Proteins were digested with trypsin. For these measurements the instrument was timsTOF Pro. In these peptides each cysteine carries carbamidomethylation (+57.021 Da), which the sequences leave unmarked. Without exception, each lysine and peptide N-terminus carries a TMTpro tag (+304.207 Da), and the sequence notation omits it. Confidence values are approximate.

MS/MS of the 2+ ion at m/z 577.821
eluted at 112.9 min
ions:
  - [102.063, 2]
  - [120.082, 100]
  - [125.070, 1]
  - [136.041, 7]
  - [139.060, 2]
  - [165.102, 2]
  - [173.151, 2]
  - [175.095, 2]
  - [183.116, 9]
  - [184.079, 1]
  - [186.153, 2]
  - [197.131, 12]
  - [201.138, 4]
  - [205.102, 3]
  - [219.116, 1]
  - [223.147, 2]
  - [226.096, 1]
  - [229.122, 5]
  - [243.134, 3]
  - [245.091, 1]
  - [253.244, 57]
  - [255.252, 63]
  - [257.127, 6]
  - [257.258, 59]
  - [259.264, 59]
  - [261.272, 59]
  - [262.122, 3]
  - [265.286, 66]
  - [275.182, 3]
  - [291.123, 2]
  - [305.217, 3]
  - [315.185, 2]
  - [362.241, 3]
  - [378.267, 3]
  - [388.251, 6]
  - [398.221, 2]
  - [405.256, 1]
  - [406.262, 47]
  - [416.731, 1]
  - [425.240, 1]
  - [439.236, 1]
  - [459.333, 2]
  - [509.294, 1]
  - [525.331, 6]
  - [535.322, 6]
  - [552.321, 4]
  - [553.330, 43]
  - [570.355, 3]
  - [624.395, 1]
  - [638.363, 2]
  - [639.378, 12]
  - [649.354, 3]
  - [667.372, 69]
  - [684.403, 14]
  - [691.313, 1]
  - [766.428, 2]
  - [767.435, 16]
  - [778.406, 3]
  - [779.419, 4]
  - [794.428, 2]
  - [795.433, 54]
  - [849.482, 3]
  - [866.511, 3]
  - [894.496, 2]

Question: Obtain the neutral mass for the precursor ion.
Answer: 1153.627 Da, i.e. (m/z − 1.00728) × 2.

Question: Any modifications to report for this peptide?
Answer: None to report.

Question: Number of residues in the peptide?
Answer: 7 residues.

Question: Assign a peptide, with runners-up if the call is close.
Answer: TFNQVEI [0.90]

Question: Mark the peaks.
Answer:
m/z 406.262: b1
m/z 553.330: b2
m/z 667.372: b3
m/z 795.433: b4
m/z 894.496: b5
m/z 243.134: y2-H2O
m/z 535.322: b2-H2O
m/z 778.406: b4-NH3
m/z 378.267: a1
m/z 525.331: a2
m/z 639.378: a3
m/z 767.435: a4
m/z 120.082: immonium F

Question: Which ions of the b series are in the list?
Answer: b1, b2, b3, b4 and b5.

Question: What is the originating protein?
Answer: 40S ribosomal protein S15 (H671_1g3236, A0A061IH69), residues 104 to 110 (shared; other genes: 12).

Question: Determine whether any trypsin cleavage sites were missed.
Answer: Missed sites: 0.